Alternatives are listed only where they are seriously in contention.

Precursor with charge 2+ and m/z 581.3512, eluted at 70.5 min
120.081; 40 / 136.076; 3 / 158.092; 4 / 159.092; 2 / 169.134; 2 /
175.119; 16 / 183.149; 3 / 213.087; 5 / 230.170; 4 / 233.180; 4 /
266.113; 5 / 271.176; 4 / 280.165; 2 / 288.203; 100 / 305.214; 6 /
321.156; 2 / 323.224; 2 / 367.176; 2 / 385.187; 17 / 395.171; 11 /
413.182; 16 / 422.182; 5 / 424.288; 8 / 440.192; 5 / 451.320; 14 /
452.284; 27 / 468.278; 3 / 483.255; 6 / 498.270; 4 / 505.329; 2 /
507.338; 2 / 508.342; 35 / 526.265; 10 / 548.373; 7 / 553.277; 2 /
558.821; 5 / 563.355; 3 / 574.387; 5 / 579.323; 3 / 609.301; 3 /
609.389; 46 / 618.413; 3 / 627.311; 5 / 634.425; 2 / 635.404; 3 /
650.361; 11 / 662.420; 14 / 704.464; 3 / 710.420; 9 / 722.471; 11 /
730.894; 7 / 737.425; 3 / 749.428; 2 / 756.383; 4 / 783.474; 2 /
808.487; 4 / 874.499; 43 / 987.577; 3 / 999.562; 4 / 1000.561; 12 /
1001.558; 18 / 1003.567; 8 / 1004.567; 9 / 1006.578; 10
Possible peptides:
1. [TMTpro]-FPIPDLR, low, 60%
2. [TMTpro]-FPLPDIR, very low, 10%
Mass alone cannot separate the I and L versions.
Measured neutral mass: 1160.688 Da
Labelled peaks, assuming the first: 288.203: y2, 874.499: b5, 120.081: Imm-F, 452.284: b1, 175.119: y1, 662.420: b3, 710.420: y6, 424.288: a1, 305.214: whole tag, 483.255: y4-NH3, 213.087: internal-PD, 271.176: y2-NH3, 158.092: y1-NH3, 987.577: b6, 634.425: a3

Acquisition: Origin (species): Mus musculus. Sample conditions: extract: streptavidin-enriched biotinylated proteins; fraction: fraction 9. enzyme=trypsin. Fragmented by HCD.